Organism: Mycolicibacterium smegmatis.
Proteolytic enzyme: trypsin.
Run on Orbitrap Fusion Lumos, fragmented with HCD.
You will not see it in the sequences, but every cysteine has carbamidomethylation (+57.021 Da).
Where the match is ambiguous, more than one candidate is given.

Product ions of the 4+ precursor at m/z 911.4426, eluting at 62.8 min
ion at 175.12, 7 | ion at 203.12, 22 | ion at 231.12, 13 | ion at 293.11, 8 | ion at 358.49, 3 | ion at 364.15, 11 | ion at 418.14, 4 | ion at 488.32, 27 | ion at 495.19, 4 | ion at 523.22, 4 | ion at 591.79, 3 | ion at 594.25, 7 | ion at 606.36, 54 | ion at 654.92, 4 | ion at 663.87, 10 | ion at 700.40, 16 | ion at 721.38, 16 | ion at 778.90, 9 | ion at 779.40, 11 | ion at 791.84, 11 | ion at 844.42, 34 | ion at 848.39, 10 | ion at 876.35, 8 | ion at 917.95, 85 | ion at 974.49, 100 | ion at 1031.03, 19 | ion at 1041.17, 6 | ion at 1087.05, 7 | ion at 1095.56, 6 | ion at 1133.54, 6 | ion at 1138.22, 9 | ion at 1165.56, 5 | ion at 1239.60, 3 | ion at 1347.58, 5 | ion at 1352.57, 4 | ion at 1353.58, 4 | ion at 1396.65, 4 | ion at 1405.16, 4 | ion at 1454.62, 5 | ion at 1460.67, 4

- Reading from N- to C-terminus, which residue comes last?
  Residue: arginine (R).

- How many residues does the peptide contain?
  30 residues long.

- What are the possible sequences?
  1. VMYEALKNTDCEQILFMDDDIRIEPDSILR - 99%

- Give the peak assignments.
  * 175.12 = y1
* 203.12 = a2
* 231.12 = b2
* 293.11 = internal YE
* 364.15 = internal YEA
* 418.14 = internal CEQ
* 488.32 = y4
* 495.19 = internal MYEA
* 523.22 = b4
* 594.25 = b5
* 606.36 = y10^2
* 663.87 = y11^2
* 700.40 = y6
* 721.38 = y12^2
* 778.90 = y13^2
* 779.40 = y13^2 isotope
* 791.84 = b13^2
* 844.42 = y14^2
* 848.39 = b14^2
* 917.95 = y15^2
* 974.49 = y16^2
* 1031.03 = y17^2
* 1138.22 = y28^3
* 1165.56 = b10
* 1239.60 = y20^2
* 1454.62 = b12

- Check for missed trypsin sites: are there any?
  Count: 2. Location: after K7 and R22.

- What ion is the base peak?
  Peak at m/z 974.49, assigned y16^2: the last 16 residues (LFMDDDIRIEPDSILR), charge 2+.